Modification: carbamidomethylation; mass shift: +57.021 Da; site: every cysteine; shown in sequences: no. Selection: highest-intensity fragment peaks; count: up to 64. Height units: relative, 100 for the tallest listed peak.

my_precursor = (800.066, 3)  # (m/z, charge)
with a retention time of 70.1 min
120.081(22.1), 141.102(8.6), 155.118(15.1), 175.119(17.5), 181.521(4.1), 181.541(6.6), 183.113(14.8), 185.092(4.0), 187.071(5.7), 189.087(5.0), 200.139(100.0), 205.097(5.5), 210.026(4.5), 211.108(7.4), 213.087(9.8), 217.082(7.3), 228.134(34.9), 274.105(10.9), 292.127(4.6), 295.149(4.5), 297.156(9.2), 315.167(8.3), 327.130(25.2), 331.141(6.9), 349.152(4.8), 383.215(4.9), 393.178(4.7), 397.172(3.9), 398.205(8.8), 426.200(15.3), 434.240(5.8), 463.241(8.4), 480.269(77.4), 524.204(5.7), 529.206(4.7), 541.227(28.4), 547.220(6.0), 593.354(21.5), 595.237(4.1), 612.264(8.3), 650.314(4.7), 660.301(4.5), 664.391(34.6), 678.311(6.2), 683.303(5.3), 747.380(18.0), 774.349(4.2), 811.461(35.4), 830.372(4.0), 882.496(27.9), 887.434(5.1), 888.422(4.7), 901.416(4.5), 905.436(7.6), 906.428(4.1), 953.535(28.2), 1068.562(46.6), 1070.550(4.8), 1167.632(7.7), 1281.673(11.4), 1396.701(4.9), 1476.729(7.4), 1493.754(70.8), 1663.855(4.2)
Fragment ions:
120.081  F immonium
175.119  y1
185.092  int. PD-CO
187.071  int. EG
189.087  int. SE-CO
200.139  a2
205.097  int. GF
211.108  b2-NH3
213.087  int. PD
217.082  int. SE
228.134  b2
274.105  int. SEG
295.149  y2-NH3
297.156  b3-H2O
315.167  b3
327.130  int. PDN
349.152  int. GFSG
383.215  y3
426.200  b4-H2O
463.241  y4-NH3
480.269  y4
541.227  int. PDNVD
593.354  y5
612.264  int. PDNVDA
664.391  y6
747.380  y14++
774.349  b8-H2O
811.461  y7
882.496  y8
887.434  b9-H2O
905.436  b9
953.535  y9
1068.562  y10
1167.632  y11
1281.673  y12
1396.701  y13
1476.729  y14-NH3
1493.754  y14
1663.855  y16
Sequence: NISEGFSGIPDNVDAAFALPAHR 99%
PTMs: none | Chemical formula: C106H160N30O34 | Calculated monoisotopic mass: 2397.1713 Da | Explained intensity: 83% | Bonds covered: 16 of 22 | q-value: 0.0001 | Species: Mus musculus | Residues whose order the peaks leave open: N1-I2, E4-S7, G8-I9, A21-H22

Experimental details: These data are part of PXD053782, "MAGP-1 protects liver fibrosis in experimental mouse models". The specimen is from Mus musculus. Proteins were proteolysed with trypsin. The mass spectrometer used was LTQ Orbitrap Elite, with HCD as the fragmentation method.